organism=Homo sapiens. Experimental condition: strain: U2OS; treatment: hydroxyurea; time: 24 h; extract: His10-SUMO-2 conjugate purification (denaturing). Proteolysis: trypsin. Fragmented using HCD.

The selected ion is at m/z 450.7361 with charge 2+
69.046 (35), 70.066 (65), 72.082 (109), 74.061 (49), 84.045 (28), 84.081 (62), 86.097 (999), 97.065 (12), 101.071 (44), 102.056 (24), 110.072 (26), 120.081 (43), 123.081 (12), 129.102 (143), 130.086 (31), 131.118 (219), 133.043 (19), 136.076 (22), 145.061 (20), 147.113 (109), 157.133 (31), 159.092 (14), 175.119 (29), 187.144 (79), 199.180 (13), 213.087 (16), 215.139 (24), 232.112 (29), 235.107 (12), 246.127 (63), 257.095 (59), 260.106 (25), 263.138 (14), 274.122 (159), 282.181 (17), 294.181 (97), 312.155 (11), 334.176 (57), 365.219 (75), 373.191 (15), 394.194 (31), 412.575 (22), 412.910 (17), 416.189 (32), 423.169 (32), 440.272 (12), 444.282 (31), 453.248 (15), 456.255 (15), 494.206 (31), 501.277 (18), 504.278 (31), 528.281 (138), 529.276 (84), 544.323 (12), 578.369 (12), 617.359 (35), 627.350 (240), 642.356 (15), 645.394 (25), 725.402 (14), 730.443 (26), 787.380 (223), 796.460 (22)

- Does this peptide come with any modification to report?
  Yes, record carbamidomethylation on C2.

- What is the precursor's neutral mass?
  Computed: 899.458 Da. Method: (m/z − 1.00728) × 2.

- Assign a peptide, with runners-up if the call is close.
  LC(+57.02)VYAFK
P(correct): 0.99

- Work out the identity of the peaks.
  72.082: imm. V; 84.081: imm. K-NH3; 86.097: imm. L/I; 120.081: imm. F; 129.102: y1-H2O; 130.086: y1-NH3; 133.043: imm. C(cam); 136.076: imm. Y; 147.113: y1; 232.112: internal C(+57.02)V-CO; 235.107: internal YA; 246.127: a2; 260.106: internal C(+57.02)V; 263.138: internal VY; 274.122: b2; 294.181: y2; 334.176: internal VYA; 365.219: y3; 373.191: b3; 394.194: y6²⁺; 423.169: internal C(+57.02)VY; 494.206: internal C(+57.02)VYA; 528.281: y4; 627.350: y5; 787.380: y6

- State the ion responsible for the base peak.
  The identity of the m/z 86.097 peak is imm. L/I: the immonium ion of leucine or isoleucine.

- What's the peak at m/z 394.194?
  m/z: 394.194 | Ion: y6²⁺ | Description: the last 6 residues (CVYAFK), charge 2+

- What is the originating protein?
  Serine protease FAM111A (FAM111A, Q96PZ2), residues 211 to 217.

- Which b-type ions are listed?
  b2 and b3.